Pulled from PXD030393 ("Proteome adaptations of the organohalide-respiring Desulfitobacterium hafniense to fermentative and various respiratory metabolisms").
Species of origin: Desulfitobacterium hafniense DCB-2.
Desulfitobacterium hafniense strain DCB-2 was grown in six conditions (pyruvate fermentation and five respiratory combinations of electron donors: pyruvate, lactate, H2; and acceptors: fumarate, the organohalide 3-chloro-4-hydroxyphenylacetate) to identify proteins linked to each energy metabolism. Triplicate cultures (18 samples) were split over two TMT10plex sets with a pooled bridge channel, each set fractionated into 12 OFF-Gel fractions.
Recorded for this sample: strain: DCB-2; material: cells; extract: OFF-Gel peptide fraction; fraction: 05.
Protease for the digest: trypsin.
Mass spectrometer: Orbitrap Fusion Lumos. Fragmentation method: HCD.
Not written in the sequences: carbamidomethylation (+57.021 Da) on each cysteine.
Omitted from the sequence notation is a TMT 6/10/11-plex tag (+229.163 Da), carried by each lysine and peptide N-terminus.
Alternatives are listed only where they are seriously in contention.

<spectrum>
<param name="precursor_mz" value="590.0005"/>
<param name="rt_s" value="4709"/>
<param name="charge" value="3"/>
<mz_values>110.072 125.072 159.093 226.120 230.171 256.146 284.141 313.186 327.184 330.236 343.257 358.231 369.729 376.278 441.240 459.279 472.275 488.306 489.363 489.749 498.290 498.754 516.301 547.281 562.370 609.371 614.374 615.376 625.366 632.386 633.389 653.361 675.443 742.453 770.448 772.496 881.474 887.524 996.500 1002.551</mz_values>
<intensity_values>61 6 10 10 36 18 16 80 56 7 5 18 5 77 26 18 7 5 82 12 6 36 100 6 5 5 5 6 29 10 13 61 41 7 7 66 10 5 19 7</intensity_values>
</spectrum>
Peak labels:
ion	m/z
b3+	516.301
y2+	489.363
y1+	376.278
y4+	772.496
immonium H	110.072
b4+	653.361
b4++	327.184
y3+	675.443
whole tag	230.171
b7++	498.754
a4+	625.366
b6++	441.240
b7+	996.500
b2+	459.279
int PW-CO	256.146
b1+	358.231
int PW	284.141
b7-H2O++	489.749
b6+	881.474
immonium W	159.093
a1+	330.236
y6+	1002.551
b3-H2O+	498.290
b8++	547.281
a3+	488.306
y5+	887.524
Ranked matches:
1. QTGHIDDPWIK | 99%
Mods: only the fixed ones
Molecular formula: C75[13C]8H128N18[15N]2O22
Matched intensity: 83%
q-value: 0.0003
Source protein: Peptide chain release factor 3 (prfC, B8G1M0)
Organism: Desulfitobacterium hafniense
Residues the ladder does not order: none